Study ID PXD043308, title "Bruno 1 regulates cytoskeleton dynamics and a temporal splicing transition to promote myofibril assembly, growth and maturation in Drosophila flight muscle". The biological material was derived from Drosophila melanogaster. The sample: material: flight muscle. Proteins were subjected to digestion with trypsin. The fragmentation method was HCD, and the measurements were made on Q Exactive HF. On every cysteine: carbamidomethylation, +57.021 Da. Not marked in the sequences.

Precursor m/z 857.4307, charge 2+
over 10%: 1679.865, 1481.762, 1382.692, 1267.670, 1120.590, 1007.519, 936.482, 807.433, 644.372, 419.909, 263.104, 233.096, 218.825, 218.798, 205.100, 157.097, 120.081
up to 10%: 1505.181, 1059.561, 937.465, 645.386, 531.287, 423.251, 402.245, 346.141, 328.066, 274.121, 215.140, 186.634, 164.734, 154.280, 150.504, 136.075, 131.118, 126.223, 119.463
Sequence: TMVDFIAEYLENIR
Reliability: 99%
Modifications: none | Formula: C77H120N18O24S | Calculated monoisotopic mass: 1712.8444 Da | Precursor error: +1.5 ppm | Share of listed intensity explained: 59% | Bonds covered: 10 of 13 | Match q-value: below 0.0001 | Order taken from the database: T1-M2, N12-R14
Peak labels:
imm(F)	120.081
imm(Y)	136.075
a2	205.100
b2	233.096
internal-DF	263.104
internal-MVD	346.141
y3	402.245
y4	531.287
y5	644.372
y6	807.433
y7	936.482
y8	1007.519
y9	1120.590
y10	1267.670
y11	1382.692
y12	1481.762